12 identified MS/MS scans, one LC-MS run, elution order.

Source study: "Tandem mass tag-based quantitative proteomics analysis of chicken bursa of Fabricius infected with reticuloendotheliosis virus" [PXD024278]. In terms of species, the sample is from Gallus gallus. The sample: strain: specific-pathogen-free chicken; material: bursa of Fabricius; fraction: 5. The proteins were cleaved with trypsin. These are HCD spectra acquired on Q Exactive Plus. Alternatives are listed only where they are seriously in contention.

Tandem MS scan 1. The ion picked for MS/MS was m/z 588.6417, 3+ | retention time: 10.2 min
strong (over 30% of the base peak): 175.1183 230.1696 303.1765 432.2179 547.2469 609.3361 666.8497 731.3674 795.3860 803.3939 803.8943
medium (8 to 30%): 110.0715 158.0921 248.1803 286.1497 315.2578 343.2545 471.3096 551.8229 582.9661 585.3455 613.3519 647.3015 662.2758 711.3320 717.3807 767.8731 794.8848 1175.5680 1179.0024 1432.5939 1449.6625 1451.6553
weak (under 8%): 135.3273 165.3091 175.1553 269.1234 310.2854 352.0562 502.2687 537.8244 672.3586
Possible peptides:
1. [TMT6plex]-LQNC[Carbamidomethyl]K[TMT6plex]DDEQR, 0.99
Assigned peaks: y1-NH3 158.0921, y1 175.1183, whole tag 230.1696, y2-NH3 286.1497, y2 303.1765, a1 315.2578, b1 343.2545, y3 432.2179, b2 471.3096, y4 547.2469, b5++ 551.8229, precursor-NH3+++ 582.9661, b3 585.3455, b6++ 609.3361, y8++ 647.3015, y5 662.2758, b7++ 666.8497, y9++ 711.3320, b8++ 731.3674

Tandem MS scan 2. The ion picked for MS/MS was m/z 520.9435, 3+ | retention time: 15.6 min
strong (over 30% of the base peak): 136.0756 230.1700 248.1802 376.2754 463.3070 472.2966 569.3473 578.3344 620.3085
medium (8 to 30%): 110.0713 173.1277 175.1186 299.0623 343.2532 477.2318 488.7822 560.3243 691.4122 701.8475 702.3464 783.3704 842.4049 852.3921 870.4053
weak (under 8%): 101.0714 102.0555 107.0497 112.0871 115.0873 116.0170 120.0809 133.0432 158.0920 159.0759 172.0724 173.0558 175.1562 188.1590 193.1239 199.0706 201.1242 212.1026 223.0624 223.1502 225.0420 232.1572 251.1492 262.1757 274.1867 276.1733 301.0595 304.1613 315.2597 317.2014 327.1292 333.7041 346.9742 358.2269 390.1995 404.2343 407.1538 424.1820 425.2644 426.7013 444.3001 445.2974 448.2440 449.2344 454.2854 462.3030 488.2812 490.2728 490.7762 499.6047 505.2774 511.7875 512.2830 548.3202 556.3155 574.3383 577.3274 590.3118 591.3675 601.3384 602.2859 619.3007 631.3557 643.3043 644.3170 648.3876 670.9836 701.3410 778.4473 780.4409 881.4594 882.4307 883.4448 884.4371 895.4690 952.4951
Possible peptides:
1. [TMT6plex]-SSTDYSIDSK[TMT6plex], 0.99
Assigned peaks: Imm-Y 136.0756, SI-CO internal 173.1277, SI internal 201.1242, y2-H2O++ 223.1502, whole tag 230.1700, y2++ 232.1572, b1 317.2014, y1 376.2754, b2 404.2343, y2-H2O 445.2974, y2 463.3070, b3 505.2774, y3-H2O 560.3243, y3 578.3344, b4 620.3085, y4 691.4122, y5 778.4473, b5 783.3704, a6 842.4049, b6-H2O 852.3921, b6 870.4053

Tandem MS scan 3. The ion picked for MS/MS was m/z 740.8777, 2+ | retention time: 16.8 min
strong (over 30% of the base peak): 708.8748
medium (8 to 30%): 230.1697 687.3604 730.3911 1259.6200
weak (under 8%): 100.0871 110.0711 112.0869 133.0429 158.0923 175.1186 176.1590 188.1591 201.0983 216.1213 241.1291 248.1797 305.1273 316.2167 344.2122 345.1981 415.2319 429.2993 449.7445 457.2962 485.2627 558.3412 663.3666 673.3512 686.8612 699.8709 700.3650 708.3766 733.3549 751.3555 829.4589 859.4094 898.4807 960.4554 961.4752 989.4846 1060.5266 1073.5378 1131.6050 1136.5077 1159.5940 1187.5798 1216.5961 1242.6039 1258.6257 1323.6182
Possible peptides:
1. [TMT6plex]-NLTGDVC[Carbamidomethyl]AVM[Oxidation]R, 0.99
Assigned peaks: Imm-R-NH3 112.0869, Imm-C(cam) 133.0429, y1-NH3 158.0923, y1 175.1186, whole tag 230.1697, y2-NH3 305.1273, a1 316.2167, b1 344.2122, a2 429.2993, b2 457.2962, b3 558.3412, y6-CH4SO 687.3604, precursor-CH4SO++ 708.8748, b5 730.3911, y6 751.3555, b6 829.4589, y8-CH4SO 859.4094, y9-CH4SO 960.4554, b7 989.4846, b8 1060.5266, y10-CH4SO 1073.5378, a9 1131.6050, b9 1159.5940

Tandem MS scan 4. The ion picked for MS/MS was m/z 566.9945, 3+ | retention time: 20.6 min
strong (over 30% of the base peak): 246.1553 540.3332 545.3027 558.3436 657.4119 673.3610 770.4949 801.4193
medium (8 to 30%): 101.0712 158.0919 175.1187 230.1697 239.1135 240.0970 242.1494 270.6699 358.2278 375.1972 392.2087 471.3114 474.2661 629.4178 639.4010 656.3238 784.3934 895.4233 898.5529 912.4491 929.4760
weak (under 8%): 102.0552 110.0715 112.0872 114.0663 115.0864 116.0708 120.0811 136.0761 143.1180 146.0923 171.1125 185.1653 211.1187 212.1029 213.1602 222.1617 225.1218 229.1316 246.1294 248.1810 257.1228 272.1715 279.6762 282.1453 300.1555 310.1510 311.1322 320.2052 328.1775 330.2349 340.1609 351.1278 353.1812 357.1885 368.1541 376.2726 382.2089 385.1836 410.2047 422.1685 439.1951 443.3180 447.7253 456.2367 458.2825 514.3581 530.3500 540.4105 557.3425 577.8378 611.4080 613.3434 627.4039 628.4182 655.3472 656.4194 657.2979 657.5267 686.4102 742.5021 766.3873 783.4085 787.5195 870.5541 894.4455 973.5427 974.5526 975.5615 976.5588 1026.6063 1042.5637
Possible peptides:
1. [TMT6plex]-QISVLQQQAVEAR, 0.99
Assigned peaks: Imm-Q 101.0712, Imm-E 102.0552, Imm-R-NH3 112.0872, AV-CO internal 143.1180, y1-NH3 158.0919, AV internal 171.1125, y1 175.1187, VL-CO internal 185.1653, VL internal 213.1602, y2-NH3 229.1316, whole tag 230.1697, LQ internal 242.1494, y2 246.1553, QQ internal 257.1228, AVE-H2O internal 282.1453, AVE internal 300.1555, y6-H2O++ 328.1775, a1 330.2349, y3-H2O 357.1885, b1 358.2278, y3 375.1972, QQQ internal 385.1836, y7-H2O++ 392.2087, a2 443.3180, y8-H2O++ 456.2367, b2 471.3114, y4 474.2661, a3 530.3500, b3-H2O 540.3332, y5 545.3027, b3 558.3436, a4 629.4178, b4-H2O 639.4010, y6-H2O 655.3472, b4 657.4119, y6 673.3610, a5 742.5021, b5 770.4949, y7-H2O 783.4085, y7-NH3 784.3934, y7 801.4193, a6 870.5541, b6 898.5529, y8-NH3 912.4491, y8 929.4760, b7 1026.6063, y9 1042.5637

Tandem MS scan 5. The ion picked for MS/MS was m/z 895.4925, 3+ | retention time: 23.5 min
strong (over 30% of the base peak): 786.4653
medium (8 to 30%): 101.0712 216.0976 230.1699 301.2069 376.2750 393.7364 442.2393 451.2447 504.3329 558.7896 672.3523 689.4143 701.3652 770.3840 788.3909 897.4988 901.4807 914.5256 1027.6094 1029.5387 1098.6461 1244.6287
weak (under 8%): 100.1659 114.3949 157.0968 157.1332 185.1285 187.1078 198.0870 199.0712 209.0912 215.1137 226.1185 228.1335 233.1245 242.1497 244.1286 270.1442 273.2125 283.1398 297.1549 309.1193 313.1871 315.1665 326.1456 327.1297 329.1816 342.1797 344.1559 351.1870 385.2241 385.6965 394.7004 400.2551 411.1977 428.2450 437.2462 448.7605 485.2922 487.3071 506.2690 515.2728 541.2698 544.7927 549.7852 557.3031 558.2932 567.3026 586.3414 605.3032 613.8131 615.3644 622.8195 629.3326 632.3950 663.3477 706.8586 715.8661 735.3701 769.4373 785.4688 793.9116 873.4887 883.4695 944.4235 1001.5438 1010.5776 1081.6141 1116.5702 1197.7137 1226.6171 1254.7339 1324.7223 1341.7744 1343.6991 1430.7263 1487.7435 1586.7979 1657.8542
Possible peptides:
1. [TMT6plex]-APSTDSLQSQVSGVALQPGQQK[TMT6plex], 0.99
Assigned peaks: Imm-Q 101.0712, GV internal 157.0968, AL-CO internal 157.1332, AL internal 185.1285, VS internal 187.1078, QS-H2O internal 198.0870, QS internal 216.0976, QP internal 226.1185, QV internal 228.1335, whole tag 230.1699, LQ internal 242.1497, VSG internal 244.1286, a1 273.2125, QPG internal 283.1398, SQV-H2O internal 297.1549, b1 301.2069, ALQ internal 313.1871, SQV internal 315.1665, QSQ-H2O internal 326.1456, SLQ internal 329.1816, QSQ internal 344.1559, y1 376.2750, y5-NH3++ 385.2241, y5++ 393.7364, QPGQ internal 411.1977, b3 485.2922, y2-NH3 487.3071, y2 504.3329, b4 586.3414, y3-NH3 615.3644, y3 632.3950, y4 689.4143, b5 701.3652, y5-NH3 769.4373, b6-H2O 770.3840, y5 786.4653, b6 788.3909, a7 873.4887, b7-H2O 883.4695, y6-NH3 897.4988, b7 901.4807, y6 914.5256, a8 1001.5438, y7-NH3 1010.5776, y7 1027.6094, b8 1029.5387, y8-NH3 1081.6141, y8 1098.6461, b9 1116.5702, y9 1197.7137, b10-H2O 1226.6171, b10 1244.6287, y10 1254.7339, y11 1341.7744, b11 1343.6991, b12 1430.7263, b13 1487.7435, b15 1657.8542

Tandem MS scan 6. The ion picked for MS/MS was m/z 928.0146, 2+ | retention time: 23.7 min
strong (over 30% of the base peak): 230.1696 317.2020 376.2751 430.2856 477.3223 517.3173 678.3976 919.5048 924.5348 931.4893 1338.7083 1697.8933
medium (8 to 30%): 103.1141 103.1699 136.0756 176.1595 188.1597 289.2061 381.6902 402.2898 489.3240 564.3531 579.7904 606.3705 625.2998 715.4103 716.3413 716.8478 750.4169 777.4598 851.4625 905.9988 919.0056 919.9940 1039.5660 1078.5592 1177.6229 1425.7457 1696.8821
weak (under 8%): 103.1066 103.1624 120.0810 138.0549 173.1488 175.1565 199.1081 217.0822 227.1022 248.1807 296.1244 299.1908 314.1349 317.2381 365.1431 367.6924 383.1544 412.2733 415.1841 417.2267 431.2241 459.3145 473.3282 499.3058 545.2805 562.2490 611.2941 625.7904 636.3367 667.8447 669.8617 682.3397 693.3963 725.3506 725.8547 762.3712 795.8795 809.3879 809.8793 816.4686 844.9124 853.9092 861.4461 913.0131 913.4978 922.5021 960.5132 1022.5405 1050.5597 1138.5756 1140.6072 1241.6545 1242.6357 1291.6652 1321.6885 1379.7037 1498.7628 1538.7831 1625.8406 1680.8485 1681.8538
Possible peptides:
1. [TMT6plex]-SLSPTTDFVNSTK[TMT6plex], 0.99
Assigned peaks: Imm-F 120.0810, PT internal 199.1081, TD internal 217.0822, whole tag 230.1696, a1 289.2061, b1 317.2020, y1 376.2751, a2 402.2898, b2-H2O 412.2733, PTTD internal 415.1841, b2 430.2856, y2-H2O 459.3145, y2 477.3223, a3 489.3240, b3-H2O 499.3058, b3 517.3173, PTTDF internal 562.2490, y3 564.3531, y10++ 669.8617, y4 678.3976, b5 715.4103, y5 777.4598, b6 816.4686, precursor-H2O++ 919.0056, precursor-NH3++ 919.5048, y6 924.5348, b7 931.4893, y7-NH3 1022.5405, y7 1039.5660, a8 1050.5597, b8 1078.5592, y8 1140.6072, b9 1177.6229, y9 1241.6545, b10 1291.6652, y10-NH3 1321.6885, y10 1338.7083, y11 1425.7457
Further peaks fit a co-eluting peptide: [TMT6plex]-EHEHVVEC[Carbamidomethyl]ISWAPESSYSTISEATGSETK[TMT6plex] (4+, m/z 927.95): y4 693.3963, y5 750.4169, b4 762.3712, y6 851.4625, b5 861.4461, y7 922.5021, b6 960.5132, y9 1138.5756

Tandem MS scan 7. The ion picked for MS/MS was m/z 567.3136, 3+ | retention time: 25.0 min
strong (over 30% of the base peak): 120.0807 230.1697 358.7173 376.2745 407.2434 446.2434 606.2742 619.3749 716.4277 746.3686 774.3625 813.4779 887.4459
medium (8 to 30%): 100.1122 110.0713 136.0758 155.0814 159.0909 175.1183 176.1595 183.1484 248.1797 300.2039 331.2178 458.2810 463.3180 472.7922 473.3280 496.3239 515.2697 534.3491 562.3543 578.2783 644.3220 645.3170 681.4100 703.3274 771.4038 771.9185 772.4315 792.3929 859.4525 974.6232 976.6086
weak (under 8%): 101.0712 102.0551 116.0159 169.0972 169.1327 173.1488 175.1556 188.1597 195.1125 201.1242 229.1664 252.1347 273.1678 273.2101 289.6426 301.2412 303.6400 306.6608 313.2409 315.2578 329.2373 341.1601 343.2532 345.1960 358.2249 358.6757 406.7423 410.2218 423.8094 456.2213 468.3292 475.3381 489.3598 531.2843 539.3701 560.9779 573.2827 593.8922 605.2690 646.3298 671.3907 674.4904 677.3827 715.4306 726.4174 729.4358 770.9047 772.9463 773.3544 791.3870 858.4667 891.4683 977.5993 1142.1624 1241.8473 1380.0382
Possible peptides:
1. [TMT6plex]-TDC[Carbamidomethyl]PALPPGWK[TMT6plex], 0.99
Assigned peaks: PG internal 155.0814, Imm-W 159.0909, PA internal 169.0972, PP internal 195.1125, whole tag 230.1697, PPG internal 252.1347, y2-NH3++ 273.1678, b1 331.2178, PGW internal 341.1601, y4++ 358.7173, y1 376.2745, y5++ 407.2434, b2 446.2434, y2 562.3543, a3 578.2783, b3 606.2742, y3 619.3749, b4 703.3274, y4 716.4277, a5 746.3686, b5 774.3625, y5 813.4779, a6 859.4525, b6 887.4459

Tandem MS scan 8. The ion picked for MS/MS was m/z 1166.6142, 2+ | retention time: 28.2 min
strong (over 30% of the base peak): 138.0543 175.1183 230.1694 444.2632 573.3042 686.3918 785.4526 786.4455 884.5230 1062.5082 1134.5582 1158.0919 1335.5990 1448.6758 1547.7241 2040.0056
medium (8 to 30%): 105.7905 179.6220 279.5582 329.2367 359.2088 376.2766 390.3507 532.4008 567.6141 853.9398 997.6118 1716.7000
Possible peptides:
1. [TMT6plex]-VDEIVVLSGESGNVTSEVNR, 0.90
Assigned peaks: y1 175.1183, whole tag 230.1694, b1 329.2367, b2 444.2632, b3 573.3042, b4 686.3918, b5 785.4526, b6 884.5230, b7 997.6118, y10 1062.5082, precursor-NH3++ 1158.0919, y13 1335.5990, y14 1448.6758

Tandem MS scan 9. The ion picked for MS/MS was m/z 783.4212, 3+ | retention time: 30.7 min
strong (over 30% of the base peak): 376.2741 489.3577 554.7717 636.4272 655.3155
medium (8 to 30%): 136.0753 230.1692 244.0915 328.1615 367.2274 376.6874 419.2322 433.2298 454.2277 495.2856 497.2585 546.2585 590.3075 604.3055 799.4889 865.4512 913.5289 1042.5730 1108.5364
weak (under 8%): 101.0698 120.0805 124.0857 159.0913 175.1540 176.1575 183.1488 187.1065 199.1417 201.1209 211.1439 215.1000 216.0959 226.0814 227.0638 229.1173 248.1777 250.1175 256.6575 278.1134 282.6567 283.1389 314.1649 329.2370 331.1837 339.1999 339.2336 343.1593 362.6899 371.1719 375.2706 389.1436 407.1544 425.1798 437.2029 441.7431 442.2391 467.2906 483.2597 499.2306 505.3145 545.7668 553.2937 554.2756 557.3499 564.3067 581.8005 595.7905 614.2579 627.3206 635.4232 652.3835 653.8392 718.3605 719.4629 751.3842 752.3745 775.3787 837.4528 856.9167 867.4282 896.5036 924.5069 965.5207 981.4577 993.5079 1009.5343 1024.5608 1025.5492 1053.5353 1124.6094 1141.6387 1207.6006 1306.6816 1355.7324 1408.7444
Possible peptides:
1. [TMT6plex]-HQC[Carbamidomethyl]PLQDVVENYFLK[TMT6plex], 0.99
Assigned peaks: Imm-Q 101.0698, Imm-F 120.0805, Imm-Y 136.0753, PL-CO internal 183.1488, DV-CO internal 187.1065, VV internal 199.1417, VE-CO internal 201.1209, PL internal 211.1439, DV internal 215.1000, QD-CO internal 216.0959, VE internal 229.1173, whole tag 230.1692, QD internal 244.0915, NY-CO internal 250.1175, NY internal 278.1134, b3++ 328.1615, PLQ internal 339.1999, a1 339.2336, QDV internal 343.1593, b1 367.2274, C[Carbamidomethyl]PL internal 371.1719, y1 376.2741, b4++ 376.6874, ENY-H2O internal 389.1436, ENY internal 407.1544, NYF internal 425.1798, b5++ 433.2298, PLQD internal 454.2277, a2 467.2906, y2 489.3577, b2 495.2856, b6++ 497.2585, QC[Carbamidomethyl]PL internal 499.2306, b7-H2O++ 545.7668, b7-NH3++ 546.2585, PLQDV internal 553.2937, b7++ 554.7717, b8-NH3++ 595.7905, b8++ 604.3055, a3 627.3206, y3 636.4272, b9++ 653.8392, b3 655.3155, b10++ 718.3605, b4 752.3745, b11++ 775.3787, y4 799.4889, a5 837.4528, b12++ 856.9167, b5 865.4512, y5-NH3 896.5036, y5 913.5289, a6 965.5207, b6 993.5079, y6-H2O 1024.5608, y6-NH3 1025.5492, y6 1042.5730, b7 1108.5364, y7-NH3 1124.6094, y7 1141.6387, b8 1207.6006, b9 1306.6816, y9 1355.7324

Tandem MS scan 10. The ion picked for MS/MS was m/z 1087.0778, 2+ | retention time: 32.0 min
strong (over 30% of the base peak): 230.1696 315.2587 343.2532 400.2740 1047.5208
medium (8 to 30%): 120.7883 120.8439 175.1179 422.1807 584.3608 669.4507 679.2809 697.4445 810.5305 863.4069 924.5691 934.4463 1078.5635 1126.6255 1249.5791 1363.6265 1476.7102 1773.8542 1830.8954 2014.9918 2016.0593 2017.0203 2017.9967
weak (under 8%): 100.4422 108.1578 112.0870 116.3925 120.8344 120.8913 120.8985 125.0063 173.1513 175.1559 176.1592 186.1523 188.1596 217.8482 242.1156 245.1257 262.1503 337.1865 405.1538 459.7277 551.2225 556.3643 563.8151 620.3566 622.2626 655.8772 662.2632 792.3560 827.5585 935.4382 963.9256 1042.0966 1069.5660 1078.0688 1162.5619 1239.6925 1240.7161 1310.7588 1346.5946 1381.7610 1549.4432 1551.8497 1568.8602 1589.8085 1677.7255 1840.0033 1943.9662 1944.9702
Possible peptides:
1. [TMT6plex]-IGPSILNSDLAALGAEC[Carbamidomethyl]SR, 0.99
Assigned peaks: Imm-R-NH3 112.0870, y1 175.1179, whole tag 230.1696, y2-NH3 245.1257, y2 262.1503, a1 315.2587, b1 343.2532, b2 400.2740, y3-NH3 405.1538, y3 422.1807, y4 551.2225, a4 556.3643, b4 584.3608, y5 622.2626, y6-NH3 662.2632, a5 669.4507, y6 679.2809, b5 697.4445, y7 792.3560, b6 810.5305, y8 863.4069, b7 924.5691, y9 934.4463, y10 1047.5208, precursor-H2O++ 1078.0688, precursor-NH3++ 1078.5635, b9 1126.6255, y11 1162.5619, b10 1239.6925, y12 1249.5791, b11 1310.7588, y13-NH3 1346.5946, y13 1363.6265, y14 1476.7102, y15 1589.8085, y17 1773.8542, y18 1830.8954

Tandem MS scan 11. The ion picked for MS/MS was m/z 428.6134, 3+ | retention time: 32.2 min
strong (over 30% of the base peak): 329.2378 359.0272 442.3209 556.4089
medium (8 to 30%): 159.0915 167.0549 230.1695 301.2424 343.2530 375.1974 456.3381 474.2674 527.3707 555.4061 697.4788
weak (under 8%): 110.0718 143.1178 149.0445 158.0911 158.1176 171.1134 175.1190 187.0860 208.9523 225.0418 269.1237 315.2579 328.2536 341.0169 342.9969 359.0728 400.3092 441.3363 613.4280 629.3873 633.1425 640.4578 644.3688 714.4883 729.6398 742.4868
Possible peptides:
1. [TMT6plex]-LLALGLVAER, 0.99
Assigned peaks: y1-NH3 158.0911, y1 175.1190, whole tag 230.1695, a1 315.2579, b1 343.2530, y3 375.1974, b2 456.3381, y4 474.2674, b3 527.3707, b4 640.4578, y6 644.3688, b5 697.4788

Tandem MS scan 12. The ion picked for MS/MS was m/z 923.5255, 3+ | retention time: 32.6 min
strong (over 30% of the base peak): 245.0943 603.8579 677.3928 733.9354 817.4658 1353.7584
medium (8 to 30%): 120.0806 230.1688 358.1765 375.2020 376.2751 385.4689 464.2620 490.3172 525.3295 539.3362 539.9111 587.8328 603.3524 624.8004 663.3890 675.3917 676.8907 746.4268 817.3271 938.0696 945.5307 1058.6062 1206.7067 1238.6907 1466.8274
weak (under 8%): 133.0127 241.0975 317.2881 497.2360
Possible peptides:
1. [TMT6plex]-K[TMT6plex]ITFEEFLPM[Oxidation]LQAAANNK[TMT6plex], 0.99
Assigned peaks: Imm-F 120.0806, whole tag 230.1688, PM[Oxidation] internal 245.0943, LPM[Oxidation] internal 358.1765, y1 376.2751, y2 490.3172, b5++ 539.3362, b6++ 603.8579, y4 675.3917, b7++ 677.3928, b8++ 733.9354, y5 746.4268, y6 817.4658, y7 945.5307, y8 1058.6062, b6 1206.7067, y10-CH4SO 1238.6907, b7 1353.7584